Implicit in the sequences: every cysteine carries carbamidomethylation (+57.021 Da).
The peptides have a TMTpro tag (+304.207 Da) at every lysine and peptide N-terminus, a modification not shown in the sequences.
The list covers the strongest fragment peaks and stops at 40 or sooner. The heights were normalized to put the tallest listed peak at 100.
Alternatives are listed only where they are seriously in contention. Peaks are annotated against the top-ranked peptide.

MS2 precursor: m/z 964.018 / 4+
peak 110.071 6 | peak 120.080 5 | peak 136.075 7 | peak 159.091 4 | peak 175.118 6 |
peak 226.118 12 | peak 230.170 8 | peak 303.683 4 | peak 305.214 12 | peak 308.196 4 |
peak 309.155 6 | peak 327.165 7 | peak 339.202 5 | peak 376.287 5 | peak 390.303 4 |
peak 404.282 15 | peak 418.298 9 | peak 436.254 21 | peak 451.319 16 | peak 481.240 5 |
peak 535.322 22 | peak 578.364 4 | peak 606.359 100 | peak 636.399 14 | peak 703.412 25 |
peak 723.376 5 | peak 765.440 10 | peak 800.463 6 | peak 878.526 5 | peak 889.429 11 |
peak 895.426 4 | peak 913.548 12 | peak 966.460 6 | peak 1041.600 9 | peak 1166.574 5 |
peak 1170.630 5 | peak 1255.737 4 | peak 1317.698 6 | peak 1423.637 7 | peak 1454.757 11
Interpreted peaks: {"451.319": "y1 +K", "636.399": "y3 +GQ", "765.440": "y4 +E", "878.526": "y5 +I", "1170.630": "y7 +EY", "1317.698": "y8 +F", "1454.757": "y9 +H", "404.282": "b1 +V", "535.322": "b2 +M", "606.359": "b3 +A", "703.412": "b4 +P", "800.463": "b5 +P", "913.548": "b6 +L", "1041.600": "b7 +Q", "1255.737": "b9 +IT", "376.287": "a1", "578.364": "a3", "226.118": "int. PQ", "308.196": "int. PPL", "309.155": "int. TPQ-H2O", "327.165": "int. TPQ", "339.202": "int. PLQ", "436.254": "int. PPLQ", "110.071": "H immonium", "120.080": "F immonium", "136.075": "Y immonium", "305.214": "whole tag"}
Peptide matches:
  VMAPPLQITPQTATVAFDNVHFEYIEGQK	99%
Molecular formula: C164[13C]14H276N38[15N]4O50S | Bond coverage: 15 of 28 | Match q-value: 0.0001 | Protein: Iron-sulfur clusters transporter ABCB7, mitochondrial (Abcb7, Q61102) | Species: Mus musculus | Neutral mass: 3852.043 Da | Stretches of unproven order: I8-T9, P10-V20, E23-Y24, G27-Q28

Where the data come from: Derived from Mus musculus. The sample: material: chondrocytes; extract: total protein (unenriched); fraction: 11. The proteins had been digested by trypsin. Measurements were performed with Orbitrap Fusion Lumos as the instrument.